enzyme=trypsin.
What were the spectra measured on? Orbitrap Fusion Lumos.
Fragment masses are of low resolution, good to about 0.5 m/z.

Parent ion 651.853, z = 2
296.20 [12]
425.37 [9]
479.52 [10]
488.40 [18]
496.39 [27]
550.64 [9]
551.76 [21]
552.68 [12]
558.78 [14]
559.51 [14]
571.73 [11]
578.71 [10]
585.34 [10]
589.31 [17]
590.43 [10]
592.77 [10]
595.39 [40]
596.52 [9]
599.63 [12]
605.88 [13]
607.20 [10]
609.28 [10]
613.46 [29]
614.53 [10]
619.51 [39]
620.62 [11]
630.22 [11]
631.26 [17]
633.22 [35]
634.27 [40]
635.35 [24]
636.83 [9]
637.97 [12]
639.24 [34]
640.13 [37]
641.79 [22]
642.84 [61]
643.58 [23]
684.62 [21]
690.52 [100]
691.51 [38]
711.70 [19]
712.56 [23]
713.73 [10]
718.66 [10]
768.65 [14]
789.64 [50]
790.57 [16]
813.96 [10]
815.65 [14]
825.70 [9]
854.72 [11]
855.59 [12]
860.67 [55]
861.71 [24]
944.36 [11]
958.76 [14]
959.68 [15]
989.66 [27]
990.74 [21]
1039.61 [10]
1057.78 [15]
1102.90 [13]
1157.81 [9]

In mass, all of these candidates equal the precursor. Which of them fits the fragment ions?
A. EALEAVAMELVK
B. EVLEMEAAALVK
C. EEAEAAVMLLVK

Answer: A
Matched b and y fragment ions: 13 for A, 2 for B and 2 for C.

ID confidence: near certain
Identified fragments: 690.52 y6; 642.84 p-H2O++; 860.67 y8; 789.64 y7; 595.39 b6-H2O; 619.51 y5; 691.51 y6 isotope; 613.46 b6; 989.66 y9; 496.39 b5-H2O; 861.71 y8 isotope; 990.74 y9 isotope; 684.62 b7; 488.40 y4; 790.57 y7 isotope; 1057.78 b10; 815.65 b8; 296.20 b3-H2O; 620.62 y5 isotope; 614.53 b6 isotope; 1039.61 b10-H2O; 596.52 b6-H2O isotope; 425.37 b4-H2O